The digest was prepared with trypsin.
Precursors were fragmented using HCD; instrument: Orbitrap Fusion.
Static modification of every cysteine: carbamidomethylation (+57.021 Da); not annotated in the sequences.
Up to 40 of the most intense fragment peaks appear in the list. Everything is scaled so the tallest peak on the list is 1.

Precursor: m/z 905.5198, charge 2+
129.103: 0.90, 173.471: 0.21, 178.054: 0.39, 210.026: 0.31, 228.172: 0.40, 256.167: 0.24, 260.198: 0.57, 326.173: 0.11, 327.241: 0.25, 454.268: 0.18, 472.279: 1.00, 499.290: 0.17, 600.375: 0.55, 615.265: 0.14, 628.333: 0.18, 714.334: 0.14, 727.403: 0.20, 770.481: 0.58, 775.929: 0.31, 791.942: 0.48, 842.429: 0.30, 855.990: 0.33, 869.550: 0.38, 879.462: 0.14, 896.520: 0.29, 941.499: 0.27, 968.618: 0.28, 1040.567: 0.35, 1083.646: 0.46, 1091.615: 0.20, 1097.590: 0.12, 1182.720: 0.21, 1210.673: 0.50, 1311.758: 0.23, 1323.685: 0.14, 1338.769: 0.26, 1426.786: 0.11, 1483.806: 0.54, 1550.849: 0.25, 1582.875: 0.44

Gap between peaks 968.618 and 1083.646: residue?
Between the peaks lies a gap of 115.028, matching aspartate (D), for which the residue mass is 115.027.

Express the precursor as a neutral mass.
1809.025 Da, from (m/z − 1.00728) × 2.

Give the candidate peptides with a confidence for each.
VKVGDEVDVVGIKPDIK - 99%

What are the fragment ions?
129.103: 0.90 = y1-H2O, 173.471: 0.21 = ?, 178.054: 0.39 = ?, 210.026: 0.31 = ?, 228.172: 0.40 = b2, 256.167: 0.24 = int VVG, 260.198: 0.57 = y2, 326.173: 0.11 = int PDI, 327.241: 0.25 = b3, 454.268: 0.18 = y4-H2O, 472.279: 1.00 = y4, 499.290: 0.17 = b5, 600.375: 0.55 = y5, 615.265: 0.14 = ?, 628.333: 0.18 = b6, 714.334: 0.14 = ?, 727.403: 0.20 = b7, 770.481: 0.58 = y7, 775.929: 0.31 = b15^2, 791.942: 0.48 = y15^2, 842.429: 0.30 = b8, 855.990: 0.33 = y16^2, 869.550: 0.38 = y8, 879.462: 0.14 = ?, 896.520: 0.29 = precursor-H2O^2, 941.499: 0.27 = b9, 968.618: 0.28 = y9, 1040.567: 0.35 = b10, 1083.646: 0.46 = y10, 1091.615: 0.20 = ?, 1097.590: 0.12 = b11, 1182.720: 0.21 = y11, 1210.673: 0.50 = b12, 1311.758: 0.23 = y12, 1323.685: 0.14 = ?, 1338.769: 0.26 = b13, 1426.786: 0.11 = y13, 1483.806: 0.54 = y14, 1550.849: 0.25 = b15, 1582.875: 0.44 = y15

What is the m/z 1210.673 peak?
m/z 1210.673 is b12: the first 12 residues (VKVGDEVDVVGI), charge 1+.

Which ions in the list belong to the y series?
y2, y4, y5, y7, y8, y9, y10, y11, y12, y13, y14, y15 and y16.

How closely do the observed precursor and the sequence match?
The expected m/z is 905.5197, making the error +0.2 ppm.

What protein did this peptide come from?
Elongation factor Tu (tufA, Q1Q123, Kuenenia stuttgartiensis), residues 242 to 258; the same sequence is also encoded elsewhere (other genes: 1).